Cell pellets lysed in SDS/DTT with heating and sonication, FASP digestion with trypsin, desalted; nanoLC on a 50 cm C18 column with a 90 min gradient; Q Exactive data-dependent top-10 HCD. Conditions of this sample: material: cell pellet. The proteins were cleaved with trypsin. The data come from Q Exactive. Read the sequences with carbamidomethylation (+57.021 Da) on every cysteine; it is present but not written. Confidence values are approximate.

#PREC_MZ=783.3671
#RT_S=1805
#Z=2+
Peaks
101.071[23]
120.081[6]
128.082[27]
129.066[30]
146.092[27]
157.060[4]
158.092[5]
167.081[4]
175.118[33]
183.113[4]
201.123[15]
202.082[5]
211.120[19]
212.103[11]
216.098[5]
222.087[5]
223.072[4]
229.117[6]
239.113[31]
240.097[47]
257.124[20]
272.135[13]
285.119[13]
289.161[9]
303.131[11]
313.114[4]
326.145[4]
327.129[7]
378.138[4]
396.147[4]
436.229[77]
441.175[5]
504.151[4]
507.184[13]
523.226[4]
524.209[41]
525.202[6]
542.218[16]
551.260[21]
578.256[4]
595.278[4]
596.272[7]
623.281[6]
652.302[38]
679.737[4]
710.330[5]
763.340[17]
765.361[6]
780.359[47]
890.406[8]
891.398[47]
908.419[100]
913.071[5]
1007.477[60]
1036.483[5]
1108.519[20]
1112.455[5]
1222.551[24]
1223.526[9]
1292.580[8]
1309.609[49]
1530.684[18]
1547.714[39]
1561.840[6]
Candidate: QQSNTVQQTDFNR 0.99
Calculated monoisotopic mass: 1564.7230 Da | Precursor error: -2.1 ppm | Protein: VWFA domain-containing protein (HMPREF9195_01818, A0AA87NQQ6) | Position in protein: 521-533 | Order taken from the database: S3-T5
What each peak is: 175.118 -> y1, 289.161 -> y2, 436.229 -> y3, 551.260 -> y4, 652.302 -> y5, 780.359 -> y6, 908.419 -> y7, 1007.477 -> y8, 1309.609 -> y11, 257.124 -> b2, 158.092 -> y1-NH3, 272.135 -> y2-NH3, 763.340 -> y6-NH3, 890.406 -> y7-H2O, 891.398 -> y7-NH3, 1292.580 -> y11-NH3, 710.330 -> y12-H2O++, 239.113 -> b2-H2O, 240.097 -> b2-NH3, 326.145 -> b3-H2O, 327.129 -> b3-NH3, 441.175 -> b4-NH3, 542.218 -> b5-NH3, 101.071 -> a1, 183.113 -> int(TV-H2O), 201.123 -> int(TV), 202.082 -> int(SN), 216.098 -> int(QS), 285.119 -> int(SNT-H2O), 303.131 -> int(SNT), 120.081 -> Imm-F